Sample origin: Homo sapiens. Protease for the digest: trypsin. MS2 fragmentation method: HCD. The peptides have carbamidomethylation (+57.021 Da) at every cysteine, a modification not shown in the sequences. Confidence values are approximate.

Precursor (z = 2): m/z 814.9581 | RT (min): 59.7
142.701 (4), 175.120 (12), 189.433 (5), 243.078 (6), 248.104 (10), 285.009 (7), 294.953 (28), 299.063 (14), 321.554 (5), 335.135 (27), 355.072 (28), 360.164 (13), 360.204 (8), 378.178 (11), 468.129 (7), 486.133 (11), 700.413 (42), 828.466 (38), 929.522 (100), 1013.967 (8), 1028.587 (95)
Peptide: (ac)-SSKQKVDLQSLPTR
Confidence: toss-up
Other candidates: none in contention
What each peak is:
142.701 4 ?
175.120 12 y1
189.433 5 ?
243.078 6 ?
248.104 10 ?
285.009 7 ?
294.953 28 ?
299.063 14 ?
321.554 5 ?
335.135 27 ?
355.072 28 ?
360.164 13 ?
360.204 8 ?
378.178 11 ?
468.129 7 ?
486.133 11 ?
700.413 42 b6
828.466 38 ?
929.522 100 y8
1013.967 8 ?
1028.587 95 y9